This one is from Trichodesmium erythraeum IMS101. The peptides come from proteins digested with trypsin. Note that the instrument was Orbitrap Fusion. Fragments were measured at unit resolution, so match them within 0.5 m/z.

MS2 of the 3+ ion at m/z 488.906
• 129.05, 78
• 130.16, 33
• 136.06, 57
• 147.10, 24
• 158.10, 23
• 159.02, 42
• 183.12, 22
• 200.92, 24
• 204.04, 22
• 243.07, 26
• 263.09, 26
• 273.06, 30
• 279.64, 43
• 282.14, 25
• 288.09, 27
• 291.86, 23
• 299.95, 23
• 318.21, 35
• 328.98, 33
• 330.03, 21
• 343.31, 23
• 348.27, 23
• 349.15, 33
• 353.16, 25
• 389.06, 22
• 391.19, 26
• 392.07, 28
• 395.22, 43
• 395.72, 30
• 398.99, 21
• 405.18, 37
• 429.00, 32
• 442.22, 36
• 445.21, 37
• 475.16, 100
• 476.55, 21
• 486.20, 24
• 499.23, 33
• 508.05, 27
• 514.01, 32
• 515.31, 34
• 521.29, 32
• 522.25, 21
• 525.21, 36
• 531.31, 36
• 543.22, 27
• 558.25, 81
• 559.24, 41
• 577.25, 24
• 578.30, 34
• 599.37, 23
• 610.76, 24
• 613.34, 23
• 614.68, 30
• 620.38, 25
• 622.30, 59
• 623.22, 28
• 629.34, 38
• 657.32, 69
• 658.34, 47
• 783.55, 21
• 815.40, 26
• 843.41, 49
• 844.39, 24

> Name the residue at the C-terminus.
R, arginine.

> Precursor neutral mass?
(m/z − 1.00728) × 3 = 1463.696 Da.

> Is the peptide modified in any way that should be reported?
Affirmative: oxidation on M9.

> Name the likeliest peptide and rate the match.
RVSVTGGWM(+15.99)GQDR, probability 0.99

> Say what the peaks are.
129.05,a1
159.02,imm. W
273.06,y2-NH3
291.86,b6-H2O(2+)
343.31,b3
442.22,b4
475.16,y4
543.22,b5
622.30,y5
623.22,y5 isotope
657.32,b7
843.41,b8
844.39,b8 isotope

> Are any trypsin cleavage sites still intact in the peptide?
1 found, after R1.

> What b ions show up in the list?
b3, b4, b5, b7 and b8.

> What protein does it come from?
YdbS-like PH domain-containing protein (Tery_4709, Q10VQ2), residues 52 to 64.